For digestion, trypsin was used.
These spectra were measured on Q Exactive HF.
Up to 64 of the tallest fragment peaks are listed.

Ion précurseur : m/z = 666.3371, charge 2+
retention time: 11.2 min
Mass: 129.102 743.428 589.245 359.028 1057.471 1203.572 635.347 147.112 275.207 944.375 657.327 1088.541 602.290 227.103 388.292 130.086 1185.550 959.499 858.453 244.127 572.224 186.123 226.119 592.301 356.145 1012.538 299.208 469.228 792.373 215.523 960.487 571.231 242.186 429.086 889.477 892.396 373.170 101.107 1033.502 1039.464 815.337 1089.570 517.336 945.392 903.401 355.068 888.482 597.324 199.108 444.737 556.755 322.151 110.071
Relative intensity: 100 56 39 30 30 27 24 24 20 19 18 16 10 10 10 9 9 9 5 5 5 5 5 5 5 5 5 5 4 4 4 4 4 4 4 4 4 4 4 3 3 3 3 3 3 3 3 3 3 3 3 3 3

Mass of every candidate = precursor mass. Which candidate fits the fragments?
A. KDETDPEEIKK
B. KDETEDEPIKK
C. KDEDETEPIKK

The answer is A.

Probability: 0.99
Matched peaks: 101.107 = a1 | 129.102 = y1-H2O | 130.086 = y1-NH3 | 147.112 = y1 | 226.119 = b2-H2O | 227.103 = b2-NH3 | 242.186 = internal IK | 244.127 = b2 | 275.207 = y2 | 356.145 = b3-NH3 | 373.170 = b3 | 388.292 = y3 | 469.228 = internal PEEI | 517.336 = y4 | 571.231 = b5-H2O | 572.224 = b5-NH3 | 589.245 = b5 | 597.324 = internal PEEIK | 602.290 = y10^2 | 657.327 = precursor-H2O^2 | 743.428 = y6 | 815.337 = b7 | 858.453 = y7 | 944.375 = b8 | 959.499 = y8 | 1039.464 = b9-H2O | 1057.471 = b9 | 1088.541 = y9 | 1185.550 = b10 | 1203.572 = y10